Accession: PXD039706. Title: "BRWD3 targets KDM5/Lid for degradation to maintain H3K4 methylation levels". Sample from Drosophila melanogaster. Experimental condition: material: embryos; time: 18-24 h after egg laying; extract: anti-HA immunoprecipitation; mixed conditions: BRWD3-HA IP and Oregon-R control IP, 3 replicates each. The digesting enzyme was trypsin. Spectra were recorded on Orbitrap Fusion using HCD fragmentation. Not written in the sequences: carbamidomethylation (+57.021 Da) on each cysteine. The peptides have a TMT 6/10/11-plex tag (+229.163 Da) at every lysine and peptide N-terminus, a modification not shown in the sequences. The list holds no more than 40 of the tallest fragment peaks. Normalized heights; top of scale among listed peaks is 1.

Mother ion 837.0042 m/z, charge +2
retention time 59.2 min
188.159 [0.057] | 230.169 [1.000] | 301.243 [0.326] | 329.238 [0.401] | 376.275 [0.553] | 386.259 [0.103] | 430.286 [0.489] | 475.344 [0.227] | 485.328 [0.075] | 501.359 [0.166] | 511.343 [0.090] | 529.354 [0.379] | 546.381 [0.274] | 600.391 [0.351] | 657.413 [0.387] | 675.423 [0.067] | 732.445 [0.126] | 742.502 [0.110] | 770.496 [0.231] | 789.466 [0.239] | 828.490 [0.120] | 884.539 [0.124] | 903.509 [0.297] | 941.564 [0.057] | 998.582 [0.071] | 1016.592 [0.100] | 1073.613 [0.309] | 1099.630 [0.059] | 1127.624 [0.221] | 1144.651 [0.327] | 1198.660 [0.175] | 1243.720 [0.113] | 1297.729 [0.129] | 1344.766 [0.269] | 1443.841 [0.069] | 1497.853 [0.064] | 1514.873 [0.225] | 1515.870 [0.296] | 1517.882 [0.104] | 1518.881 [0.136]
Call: VTVAGLNGGEAVK
Confidence: 0.99
Modified residues: only the fixed ones
Molecular formula: C68[13C]8H131N17[15N]2O22
Precursor error: +0.8 ppm
Matched intensity: 87%
Protein match: Protein dj-1beta (dj-1beta, Q9VA37)
Taxon: Drosophila melanogaster
Observed mass: 1671.994 Da
Order not shown by the fragments: none
Identified fragments:
| m/z | ion |
|---|---|
| 230.169 | cleaved tag |
| 301.243 | a1 |
| 329.238 | b1 |
| 376.275 | y1 |
| 430.286 | b2 |
| 475.344 | y2 |
| 501.359 | a3 |
| 511.343 | b3-H2O |
| 529.354 | b3 |
| 546.381 | y3 |
| 600.391 | b4 |
| 657.413 | b5 |
| 675.423 | y4 |
| 732.445 | y5 |
| 742.502 | a6 |
| 770.496 | b6 |
| 789.466 | y6 |
| 828.490 | precursor-NH3(2+) |
| 884.539 | b7 |
| 903.509 | y7 |
| 941.564 | b8 |
| 998.582 | b9 |
| 1016.592 | y8 |
| 1073.613 | y9 |
| 1099.630 | a10 |
| 1127.624 | b10 |
| 1144.651 | y10 |
| 1198.660 | b11 |
| 1243.720 | y11 |
| 1297.729 | b12 |
| 1344.766 | y12 |